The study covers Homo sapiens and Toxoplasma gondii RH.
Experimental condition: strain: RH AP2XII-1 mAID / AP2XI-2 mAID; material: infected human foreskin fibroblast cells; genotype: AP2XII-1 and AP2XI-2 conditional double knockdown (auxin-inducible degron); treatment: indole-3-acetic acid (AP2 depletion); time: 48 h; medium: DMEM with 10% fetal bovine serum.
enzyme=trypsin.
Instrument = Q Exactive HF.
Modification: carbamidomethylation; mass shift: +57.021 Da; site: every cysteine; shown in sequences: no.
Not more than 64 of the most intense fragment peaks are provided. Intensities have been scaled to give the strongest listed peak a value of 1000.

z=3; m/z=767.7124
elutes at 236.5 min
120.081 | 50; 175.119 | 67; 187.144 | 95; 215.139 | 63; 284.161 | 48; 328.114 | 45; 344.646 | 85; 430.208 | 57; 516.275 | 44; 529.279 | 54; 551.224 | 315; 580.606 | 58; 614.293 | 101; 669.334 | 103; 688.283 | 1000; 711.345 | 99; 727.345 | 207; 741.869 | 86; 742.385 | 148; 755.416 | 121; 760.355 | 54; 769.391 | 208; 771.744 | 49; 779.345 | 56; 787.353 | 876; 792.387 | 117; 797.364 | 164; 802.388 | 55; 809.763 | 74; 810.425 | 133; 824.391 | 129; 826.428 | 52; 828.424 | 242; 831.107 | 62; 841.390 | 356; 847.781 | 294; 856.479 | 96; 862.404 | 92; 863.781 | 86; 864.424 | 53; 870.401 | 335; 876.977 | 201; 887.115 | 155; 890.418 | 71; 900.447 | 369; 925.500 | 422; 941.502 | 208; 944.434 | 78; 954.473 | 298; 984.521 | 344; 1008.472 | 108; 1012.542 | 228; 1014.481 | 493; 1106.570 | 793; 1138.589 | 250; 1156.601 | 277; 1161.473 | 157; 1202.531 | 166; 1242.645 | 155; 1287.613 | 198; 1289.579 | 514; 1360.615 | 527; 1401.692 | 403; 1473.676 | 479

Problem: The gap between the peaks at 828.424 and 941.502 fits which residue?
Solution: The step is 113.078; leucine or isoleucine (L/I) has residue mass 113.084 and matches it.

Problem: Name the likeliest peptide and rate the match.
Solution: TLSLFHELASGMNIVHCTDR, high, 99%

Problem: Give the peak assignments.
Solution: 688.28 (y5+), 787.35 (y6+), 1360.62 (y12+), 1289.58 (y11+), 1014.48 (y8+), 1473.68 (y13+), 1401.69 (b13+), 900.45 (y7+), 870.40 (y15++), 551.22 (y4+), 1156.60 (b11+), 1138.59 (b11-H2O+), 828.42 (b7+), 1012.54 (b9+), 941.50 (b8+), 1202.53 (y10+), 810.43 (b7-H2O+), 187.14 (a2+), 344.65 (y5++), 175.12 (y1+), 215.14 (b2+), 120.08 (immonium F), 284.16 (b3-H2O+)